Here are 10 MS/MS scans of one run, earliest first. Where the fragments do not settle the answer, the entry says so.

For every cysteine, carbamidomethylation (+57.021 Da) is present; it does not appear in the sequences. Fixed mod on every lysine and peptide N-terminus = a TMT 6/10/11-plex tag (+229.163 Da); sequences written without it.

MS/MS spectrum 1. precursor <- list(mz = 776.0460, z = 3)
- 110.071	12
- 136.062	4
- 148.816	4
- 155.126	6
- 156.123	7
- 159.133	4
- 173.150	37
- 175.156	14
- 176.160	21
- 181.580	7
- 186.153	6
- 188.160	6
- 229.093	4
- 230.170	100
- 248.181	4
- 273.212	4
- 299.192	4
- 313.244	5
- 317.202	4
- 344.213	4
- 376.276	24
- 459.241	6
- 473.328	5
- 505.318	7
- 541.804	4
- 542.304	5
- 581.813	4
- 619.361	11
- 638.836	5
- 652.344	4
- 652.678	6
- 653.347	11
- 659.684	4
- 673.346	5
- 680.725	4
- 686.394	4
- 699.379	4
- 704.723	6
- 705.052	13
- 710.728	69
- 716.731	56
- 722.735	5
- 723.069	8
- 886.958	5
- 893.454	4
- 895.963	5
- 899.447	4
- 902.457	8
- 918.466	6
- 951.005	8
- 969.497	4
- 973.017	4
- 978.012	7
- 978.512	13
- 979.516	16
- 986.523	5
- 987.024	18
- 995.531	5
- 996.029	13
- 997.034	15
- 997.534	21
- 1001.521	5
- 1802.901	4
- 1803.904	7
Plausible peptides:
#1 S[Phospho]KES[Phospho]NNICRNEK 0.90
Formula: C81[13C]12H161N24[15N]3O35P2S
Mass error: +0.2 ppm
Bond coverage: 5 of 11
Labelled peaks:
cleaved tag	230.17
y1	376.28
y5-H2O++	459.24
y2	505.32
y7++	581.81
y3	619.36
y8++	638.84
y9-H3PO4++	673.35
y5-NH3	918.47

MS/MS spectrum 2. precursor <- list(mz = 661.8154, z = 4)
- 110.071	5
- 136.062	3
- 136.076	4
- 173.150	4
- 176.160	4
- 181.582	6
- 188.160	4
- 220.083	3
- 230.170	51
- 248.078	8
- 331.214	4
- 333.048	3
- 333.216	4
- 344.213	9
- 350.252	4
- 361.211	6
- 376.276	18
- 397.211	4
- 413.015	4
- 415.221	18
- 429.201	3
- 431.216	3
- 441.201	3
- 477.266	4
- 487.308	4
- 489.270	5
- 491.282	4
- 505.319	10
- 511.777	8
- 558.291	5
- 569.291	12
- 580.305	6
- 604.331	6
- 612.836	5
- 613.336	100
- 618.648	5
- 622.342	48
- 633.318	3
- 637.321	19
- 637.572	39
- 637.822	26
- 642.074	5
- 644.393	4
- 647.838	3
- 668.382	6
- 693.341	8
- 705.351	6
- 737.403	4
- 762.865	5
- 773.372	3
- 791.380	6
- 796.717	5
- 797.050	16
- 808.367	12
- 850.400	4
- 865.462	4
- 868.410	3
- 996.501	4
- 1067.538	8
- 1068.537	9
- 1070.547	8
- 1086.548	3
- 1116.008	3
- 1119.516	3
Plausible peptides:
#1 NFSDDEKDDS[Phospho]YEREK 0.99
Formula: C101[13C]12H174N24[15N]3O43P
Mass error: +0.6 ppm
Bond coverage: 11 of 14
Labelled peaks:
imm. Y	136.08
cleaved tag	230.17
y3++	331.21
b1	344.21
y1	376.28
y5++	477.27
y2-H2O	487.31
b2	491.28
y2	505.32
y6-H3PO4++	511.78
y7-H3PO4++	569.29
p-H3PO4++++	637.32
p-H3PO4++++ iso1	637.57
p-H3PO4++++ iso2	637.82
y3-NH3	644.39
b7++	647.84
b4	693.34
b8++	705.35
b9++	762.87
b5	808.37

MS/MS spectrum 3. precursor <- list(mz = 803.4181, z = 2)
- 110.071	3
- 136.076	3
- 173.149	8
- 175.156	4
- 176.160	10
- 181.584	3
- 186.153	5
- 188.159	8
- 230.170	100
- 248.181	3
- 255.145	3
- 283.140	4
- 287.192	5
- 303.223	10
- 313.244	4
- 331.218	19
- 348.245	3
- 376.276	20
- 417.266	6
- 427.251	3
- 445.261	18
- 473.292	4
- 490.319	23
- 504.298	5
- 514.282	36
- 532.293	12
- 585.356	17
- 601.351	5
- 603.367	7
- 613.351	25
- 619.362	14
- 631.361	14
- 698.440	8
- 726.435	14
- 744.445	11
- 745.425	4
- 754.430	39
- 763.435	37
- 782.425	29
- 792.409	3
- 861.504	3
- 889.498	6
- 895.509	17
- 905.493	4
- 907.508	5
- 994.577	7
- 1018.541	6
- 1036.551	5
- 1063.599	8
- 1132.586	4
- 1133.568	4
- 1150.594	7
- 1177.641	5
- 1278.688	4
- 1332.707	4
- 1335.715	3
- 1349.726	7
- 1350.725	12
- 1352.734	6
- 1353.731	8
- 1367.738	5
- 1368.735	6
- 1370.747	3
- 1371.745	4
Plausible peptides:
#1 TNS[Phospho]VIYENK 0.99
Formula: C62[13C]8H115N14[15N]2O24P
Mass error: -0.0 ppm
Bond coverage: 8 of 8
Labelled peaks:
imm. Y	136.08
cleaved tag	230.17
a1	303.22
b1	331.22
y1	376.28
a2	417.27
b2-H2O	427.25
b2	445.26
y2-NH3	473.29
y2	490.32
b3-H3PO4	514.28
y3-H2O	601.35
b4-H3PO4	613.35
y3	619.36
b5-H3PO4	726.44
p-H3PO4++	754.43
y4	782.43
b6-H3PO4	889.50
y5	895.51
y6	994.58
b7-H3PO4	1018.54
y7-H3PO4	1063.60
b8-H3PO4	1132.59
y8-H3PO4	1177.64

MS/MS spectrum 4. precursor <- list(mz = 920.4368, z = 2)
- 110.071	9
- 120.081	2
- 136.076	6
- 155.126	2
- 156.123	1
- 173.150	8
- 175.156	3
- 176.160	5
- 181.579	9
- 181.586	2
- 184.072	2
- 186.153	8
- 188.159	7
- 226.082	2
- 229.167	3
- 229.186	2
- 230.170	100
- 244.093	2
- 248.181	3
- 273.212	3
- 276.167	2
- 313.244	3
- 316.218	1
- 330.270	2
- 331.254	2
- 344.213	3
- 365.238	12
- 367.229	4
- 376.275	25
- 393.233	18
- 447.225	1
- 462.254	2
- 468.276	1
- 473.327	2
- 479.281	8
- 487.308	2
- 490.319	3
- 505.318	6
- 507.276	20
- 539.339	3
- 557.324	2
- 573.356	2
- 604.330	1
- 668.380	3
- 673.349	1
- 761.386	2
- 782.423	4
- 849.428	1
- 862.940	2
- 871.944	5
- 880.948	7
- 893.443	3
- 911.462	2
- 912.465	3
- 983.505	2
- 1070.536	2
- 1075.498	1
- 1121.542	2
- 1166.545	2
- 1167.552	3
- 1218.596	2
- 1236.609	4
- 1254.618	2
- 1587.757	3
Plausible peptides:
#1 YNPS[Phospho]SAENYEK 0.60
#2 YNPSS[Phospho]AENYEK 0.30
Labelled peaks under the best match:
imm. Y	136.08
cleaved tag	230.17
a1	365.24
y1	376.28
b1	393.23
a2	479.28
y2-H2O	487.31
y2	505.32
b2	507.28
b3	604.33
y3	668.38
b4-H3PO4	673.35
y4	782.42
y5	911.46

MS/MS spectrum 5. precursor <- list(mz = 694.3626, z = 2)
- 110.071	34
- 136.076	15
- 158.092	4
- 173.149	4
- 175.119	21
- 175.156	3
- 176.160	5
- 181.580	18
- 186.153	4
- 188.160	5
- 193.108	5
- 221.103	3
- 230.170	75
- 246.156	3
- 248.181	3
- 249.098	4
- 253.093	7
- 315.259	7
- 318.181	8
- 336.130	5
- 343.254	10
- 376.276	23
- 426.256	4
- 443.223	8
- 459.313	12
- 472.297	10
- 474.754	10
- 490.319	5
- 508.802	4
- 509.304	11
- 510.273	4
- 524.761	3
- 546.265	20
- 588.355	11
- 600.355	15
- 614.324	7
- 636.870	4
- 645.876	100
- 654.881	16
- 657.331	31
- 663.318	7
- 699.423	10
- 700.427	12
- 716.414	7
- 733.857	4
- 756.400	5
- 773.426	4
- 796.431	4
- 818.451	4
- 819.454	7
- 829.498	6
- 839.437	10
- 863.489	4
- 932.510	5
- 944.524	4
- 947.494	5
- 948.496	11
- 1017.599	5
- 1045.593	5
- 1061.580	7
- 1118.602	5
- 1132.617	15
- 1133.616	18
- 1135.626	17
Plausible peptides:
#1 LEQVYS[Phospho]IAR 0.90
Formula: C56[13C]4H100N14[15N]O20P
Mass error: -0.3 ppm
Bond coverage: 6 of 8
Labelled peaks:
imm. Y	136.08
y1-NH3	158.09
y1	175.12
cleaved tag	230.17
y2	246.16
a1	315.26
b1	343.25
b2	472.30
b3	600.36
b4	699.42
y7-H3PO4	818.45
y8-H3PO4	947.49

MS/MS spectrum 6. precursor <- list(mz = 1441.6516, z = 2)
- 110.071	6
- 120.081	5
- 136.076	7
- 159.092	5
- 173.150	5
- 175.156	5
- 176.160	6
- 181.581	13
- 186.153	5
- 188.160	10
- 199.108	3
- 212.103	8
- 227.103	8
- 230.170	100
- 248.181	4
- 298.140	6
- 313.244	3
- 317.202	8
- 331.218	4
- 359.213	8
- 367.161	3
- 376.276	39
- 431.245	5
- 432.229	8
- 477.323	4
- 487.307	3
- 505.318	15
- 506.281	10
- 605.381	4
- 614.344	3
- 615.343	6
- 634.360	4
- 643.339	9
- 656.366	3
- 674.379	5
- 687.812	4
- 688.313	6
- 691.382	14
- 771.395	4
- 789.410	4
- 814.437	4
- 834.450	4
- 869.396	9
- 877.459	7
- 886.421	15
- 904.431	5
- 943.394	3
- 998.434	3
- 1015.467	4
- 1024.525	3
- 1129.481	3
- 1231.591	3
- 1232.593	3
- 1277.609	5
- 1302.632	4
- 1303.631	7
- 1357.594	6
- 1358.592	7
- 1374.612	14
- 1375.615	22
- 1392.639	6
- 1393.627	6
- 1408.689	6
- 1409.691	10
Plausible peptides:
#1 STS[Phospho]RNDEM[Oxidation]LDPEASFWGEEK 0.50
#2 ST[Phospho]SRNDEM[Oxidation]LDPEASFWGEEK 0.30
#3 S[Phospho]TSRNDEM[Oxidation]LDPEASFWGEEK 0.05
Labelled peaks under the best match:
imm. F	120.08
imm. W	159.09
cleaved tag	230.17
int(PEA)	298.14
b1	317.20
y1	376.28
y2-H2O	487.31
y2	505.32
y3	634.36
y4	691.38
y5	877.46
y6	1024.53
y10	1408.69

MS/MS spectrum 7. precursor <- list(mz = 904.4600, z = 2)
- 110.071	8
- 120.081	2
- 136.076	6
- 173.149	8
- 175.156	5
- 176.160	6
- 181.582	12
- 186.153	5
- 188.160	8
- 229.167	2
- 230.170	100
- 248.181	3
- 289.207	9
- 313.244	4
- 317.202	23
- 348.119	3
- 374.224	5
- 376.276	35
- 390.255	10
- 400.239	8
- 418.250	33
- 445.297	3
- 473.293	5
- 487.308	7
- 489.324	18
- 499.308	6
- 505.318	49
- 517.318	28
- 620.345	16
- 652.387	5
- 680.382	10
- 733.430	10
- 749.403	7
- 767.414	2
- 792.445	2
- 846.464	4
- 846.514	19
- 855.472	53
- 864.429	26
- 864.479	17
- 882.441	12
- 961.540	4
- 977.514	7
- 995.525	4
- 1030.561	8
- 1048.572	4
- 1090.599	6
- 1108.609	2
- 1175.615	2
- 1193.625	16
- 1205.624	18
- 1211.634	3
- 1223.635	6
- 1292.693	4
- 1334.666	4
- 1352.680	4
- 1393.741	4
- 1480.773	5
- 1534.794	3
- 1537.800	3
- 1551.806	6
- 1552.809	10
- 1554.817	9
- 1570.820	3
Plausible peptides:
#1 STVYS[Phospho]DLLDEK 0.99
Formula: C71[13C]8H129N14[15N]2O29P
Mass error: -0.2 ppm
Bond coverage: 10 of 10
Labelled peaks:
imm. Y	136.08
cleaved tag	230.17
a1	289.21
b1	317.20
y1	376.28
a2	390.26
b2-H2O	400.24
b2	418.25
y2-H2O	487.31
a3	489.32
b3-H2O	499.31
y2	505.32
b3	517.32
y3	620.35
a4	652.39
b4	680.38
y4	733.43
b5-H3PO4	749.40
y5	846.51
p-H3PO4++	855.47
b6-H3PO4	864.43
y6	961.54
b7-H3PO4	977.51
y7-H3PO4	1030.56
b8-H3PO4	1090.60
y8-H3PO4	1193.63
b9-H3PO4	1205.62
y9-H3PO4	1292.69
b10-H3PO4	1334.67
y10-H3PO4	1393.74

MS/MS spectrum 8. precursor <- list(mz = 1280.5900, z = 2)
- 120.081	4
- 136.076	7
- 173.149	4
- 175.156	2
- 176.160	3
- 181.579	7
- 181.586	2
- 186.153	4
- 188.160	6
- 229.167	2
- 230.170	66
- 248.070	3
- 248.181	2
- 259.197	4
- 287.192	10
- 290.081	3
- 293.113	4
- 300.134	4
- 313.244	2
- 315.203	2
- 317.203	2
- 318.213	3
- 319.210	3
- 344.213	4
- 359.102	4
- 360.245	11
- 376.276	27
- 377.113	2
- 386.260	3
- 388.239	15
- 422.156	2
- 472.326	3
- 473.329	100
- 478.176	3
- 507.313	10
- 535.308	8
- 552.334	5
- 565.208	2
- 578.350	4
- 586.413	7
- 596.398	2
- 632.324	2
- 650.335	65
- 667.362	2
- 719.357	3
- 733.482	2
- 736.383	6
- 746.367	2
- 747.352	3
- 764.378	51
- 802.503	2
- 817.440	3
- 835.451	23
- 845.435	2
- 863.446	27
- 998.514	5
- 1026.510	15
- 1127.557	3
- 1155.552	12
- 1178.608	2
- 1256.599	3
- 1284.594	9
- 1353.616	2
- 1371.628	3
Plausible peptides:
#1 GTFDNVYEESCES[Phospho]FLPK 0.95
Formula: C105[13C]8H169N22[15N]2O39PS
Mass error: +0.3 ppm
Bond coverage: 14 of 16
Labelled peaks:
imm. F	120.08
imm. Y	136.08
cleaved tag	230.17
int(SC)	248.07
a1	259.20
b1	287.19
int(CE)	290.08
int(YE)	293.11
int(ESC-H2O)	359.10
a2	360.25
y1	376.28
int(ESC)	377.11
b2	388.24
int(YEE)	422.16
y2	473.33
a3	507.31
b3	535.31
y3	586.41
b4-H2O	632.32
b4	650.34
y4	733.48
a5	736.38
b5-H2O	746.37
b5-NH3	747.35
b5	764.38
y5-H3PO4	802.50
a6	835.45
b6-H2O	845.44
b6	863.45
a7	998.51
b7	1026.51
a8	1127.56
b8	1155.55
y8-H3PO4	1178.61
a9	1256.60
b9	1284.59
b10-H2O	1353.62
b10	1371.63

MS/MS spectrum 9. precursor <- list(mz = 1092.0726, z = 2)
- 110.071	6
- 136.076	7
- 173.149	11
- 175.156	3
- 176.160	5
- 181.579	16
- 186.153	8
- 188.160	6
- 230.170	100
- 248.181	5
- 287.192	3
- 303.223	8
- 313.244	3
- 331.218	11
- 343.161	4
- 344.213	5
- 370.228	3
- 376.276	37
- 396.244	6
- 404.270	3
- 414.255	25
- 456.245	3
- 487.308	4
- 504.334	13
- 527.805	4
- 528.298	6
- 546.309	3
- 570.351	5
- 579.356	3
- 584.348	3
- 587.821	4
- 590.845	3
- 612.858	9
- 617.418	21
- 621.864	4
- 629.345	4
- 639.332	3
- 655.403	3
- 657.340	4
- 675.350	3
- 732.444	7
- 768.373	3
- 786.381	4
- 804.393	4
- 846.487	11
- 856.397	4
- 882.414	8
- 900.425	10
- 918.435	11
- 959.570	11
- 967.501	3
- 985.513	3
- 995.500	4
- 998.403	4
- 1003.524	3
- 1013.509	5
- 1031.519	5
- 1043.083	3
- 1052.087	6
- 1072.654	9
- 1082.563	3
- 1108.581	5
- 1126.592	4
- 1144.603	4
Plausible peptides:
#1 TT[Phospho]NEENILLNDLQK 0.98
Formula: C85[13C]8H158N21[15N]2O34P
Mass error: +0.8 ppm
Bond coverage: 9 of 13
Labelled peaks:
cleaved tag	230.17
a1	303.22
b1	331.22
int(LND)	343.16
y1	376.28
b2-H3PO4	414.26
int(LLND)	456.25
y2-NH3	487.31
y2	504.33
b3-H3PO4	528.30
y3	617.42
b4-H3PO4	657.34
y4	732.44
b5-H3PO4	786.38
y5	846.49
b6-H3PO4	900.43
y6	959.57
b6	998.40
b7-H3PO4	1013.51
p-H3PO4++	1043.08
y7	1072.65
b8-H3PO4	1126.59

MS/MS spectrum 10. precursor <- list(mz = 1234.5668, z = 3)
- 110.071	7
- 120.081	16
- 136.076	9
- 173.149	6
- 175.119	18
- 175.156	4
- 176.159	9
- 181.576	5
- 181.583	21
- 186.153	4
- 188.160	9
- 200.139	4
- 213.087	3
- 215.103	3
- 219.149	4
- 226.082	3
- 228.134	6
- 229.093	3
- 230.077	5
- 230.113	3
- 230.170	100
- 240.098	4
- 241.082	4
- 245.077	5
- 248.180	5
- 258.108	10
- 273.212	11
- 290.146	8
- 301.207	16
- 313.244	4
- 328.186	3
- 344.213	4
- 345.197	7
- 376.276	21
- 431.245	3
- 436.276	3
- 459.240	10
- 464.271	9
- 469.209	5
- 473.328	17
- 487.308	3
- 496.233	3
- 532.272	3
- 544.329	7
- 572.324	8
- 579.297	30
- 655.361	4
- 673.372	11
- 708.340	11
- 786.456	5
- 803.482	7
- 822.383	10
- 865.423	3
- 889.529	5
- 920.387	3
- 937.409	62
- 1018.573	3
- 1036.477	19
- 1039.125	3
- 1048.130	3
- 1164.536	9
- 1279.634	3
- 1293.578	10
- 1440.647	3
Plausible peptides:
#1 AYDENDVQEFVNLCSS[Phospho]TCEIEKLEDR 0.40
#2 AYDENDVQEFVNLCS[Phospho]STCEIEKLEDR 0.35
#3 AYDENDVQEFVNLCSST[Phospho]CEIEKLEDR 0.20
Labelled peaks under the best match:
imm. F	120.08
imm. Y	136.08
y1	175.12
int(VQ-CO)	200.14
int(DV)	215.10
int(VQ)	228.13
int(ND)	230.08
int(QE-CO)	230.11
cleaved tag	230.17
int(QE-H2O)	240.10
int(DE)	245.08
int(QE)	258.11
a1	273.21
y2	290.15
b1	301.21
a2	436.28
b2	464.27
int(EK)	487.31
y4	532.27
b3	579.30
b4	708.34
b5	822.38
y5	889.53
b6-NH3	920.39
b6	937.41
y6	1018.57
b7	1036.48
b8	1164.54
b9	1293.58
b10	1440.65

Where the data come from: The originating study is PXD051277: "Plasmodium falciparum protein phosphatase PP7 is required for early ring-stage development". Species of origin: Plasmodium falciparum 3D7. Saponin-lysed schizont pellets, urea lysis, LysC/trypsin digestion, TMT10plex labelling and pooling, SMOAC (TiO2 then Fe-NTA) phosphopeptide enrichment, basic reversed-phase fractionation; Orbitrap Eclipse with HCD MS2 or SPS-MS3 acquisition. Conditions of this sample: strain: 3D7 DiCre PP7-HA:loxP; material: schizonts (saponin-lysed parasite pellet); medium: RPMI 1640 with Albumax II in human erythrocytes; extract: SMOAC phosphopeptide enrichment, basic reversed-phase fractionation; tmt channels: vehicle (DMSO) vs rapamycin-induced PP7 disruption, 5 each; fraction: fraction 4. Digest: trypsin. Spectra were acquired by HCD fragmentation; the instrument was Orbitrap Eclipse.